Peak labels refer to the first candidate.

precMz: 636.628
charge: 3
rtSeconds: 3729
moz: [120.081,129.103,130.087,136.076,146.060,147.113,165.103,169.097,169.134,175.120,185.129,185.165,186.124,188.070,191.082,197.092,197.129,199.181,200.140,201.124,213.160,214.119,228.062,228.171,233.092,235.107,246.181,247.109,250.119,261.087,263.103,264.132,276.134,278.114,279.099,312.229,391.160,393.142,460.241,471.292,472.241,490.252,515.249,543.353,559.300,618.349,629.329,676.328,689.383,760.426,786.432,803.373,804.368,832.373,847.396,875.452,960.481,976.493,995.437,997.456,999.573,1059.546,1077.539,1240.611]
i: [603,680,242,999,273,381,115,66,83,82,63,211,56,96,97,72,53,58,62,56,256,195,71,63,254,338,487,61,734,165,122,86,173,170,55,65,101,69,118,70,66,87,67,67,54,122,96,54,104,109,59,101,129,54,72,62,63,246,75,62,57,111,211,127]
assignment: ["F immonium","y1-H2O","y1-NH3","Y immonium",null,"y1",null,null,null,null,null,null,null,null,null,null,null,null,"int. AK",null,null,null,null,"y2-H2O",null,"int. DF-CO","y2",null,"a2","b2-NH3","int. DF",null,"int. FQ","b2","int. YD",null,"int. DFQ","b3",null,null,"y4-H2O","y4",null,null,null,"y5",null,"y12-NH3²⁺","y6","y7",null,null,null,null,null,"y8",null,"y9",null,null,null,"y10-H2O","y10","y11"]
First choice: NYDFQYTTDAAKEDVK
Reliability: almost certain
PTMs: none | Formula: C84H122N20O31 | Monoisotopic mass: 1906.8585 Da | Cleavages seen: 12 of 15 | Residues the ladder does not order: N1-Y2, F4-Q5, E13-D14

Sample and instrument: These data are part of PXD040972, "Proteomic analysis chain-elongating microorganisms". The sample: organism: Clostridium kluyveri-dominated enrichment culture; material: cell pellet; medium: mineral medium. Protein digestion was performed with trypsin. How were the spectra acquired? On Q Exactive, using HCD.